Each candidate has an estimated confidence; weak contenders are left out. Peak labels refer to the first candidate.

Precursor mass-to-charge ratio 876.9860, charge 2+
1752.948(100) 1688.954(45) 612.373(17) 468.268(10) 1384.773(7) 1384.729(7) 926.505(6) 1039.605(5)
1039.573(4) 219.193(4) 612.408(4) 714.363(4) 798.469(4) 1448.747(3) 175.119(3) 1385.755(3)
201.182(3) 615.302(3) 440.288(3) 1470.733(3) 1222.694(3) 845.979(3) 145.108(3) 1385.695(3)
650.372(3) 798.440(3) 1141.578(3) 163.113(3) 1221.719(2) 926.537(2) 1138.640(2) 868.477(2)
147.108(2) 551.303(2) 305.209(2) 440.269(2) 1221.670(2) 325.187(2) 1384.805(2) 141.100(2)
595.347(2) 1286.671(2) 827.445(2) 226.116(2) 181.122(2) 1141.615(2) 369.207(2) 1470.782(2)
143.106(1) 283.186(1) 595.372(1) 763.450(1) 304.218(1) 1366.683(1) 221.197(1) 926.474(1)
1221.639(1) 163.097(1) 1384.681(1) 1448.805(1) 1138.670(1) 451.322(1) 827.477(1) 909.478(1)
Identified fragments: 175.119 is y1+ +R, 612.373 is y6+, 798.440 is y8+ +GE, 926.505 is y9+ +Q, 1039.573 is y10+ +I, 1138.670 is y11+ +V, 468.268 is b1+ +(itraq8)-Y, 615.302 is b2+ +M(ox), 714.363 is b3+ +V, 827.477 is b4+ +I, 1141.578 is b7+ +QGE, 1366.683 is b10+ +PGA, 595.347 is y6-NH3+, 909.478 is y9-NH3+, 650.372 is b3-CH4SO+, 1448.747 is b11-NH3+, 440.288 is a1+, 868.477 is prec-NH3++, 1752.948 is prec+, 226.116 is PGA internal, 305.209 is intact tag
Possible identities:
  (itraq8)-YM(ox)VIQGEPGAVIR, probability 99%
PTMs: an iTRAQ 8-plex tag on the N-terminus and oxidation on M2
Precursor mass error: +1.6 ppm
Bond coverage: 8 of 12
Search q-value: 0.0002
Measured neutral mass: 1751.957 Da
Order taken from the database: G6-E7, P8-A10, V11-I12

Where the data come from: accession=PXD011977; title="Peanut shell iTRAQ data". Sample origin: Arachis hypogaea. The sample: run type: fraction series; material: shell; extract: high-pH reversed-phase peptide fraction; itraq channels: mixed treatment conditions. Enzyme: trypsin. Recorded on TripleTOF 5600.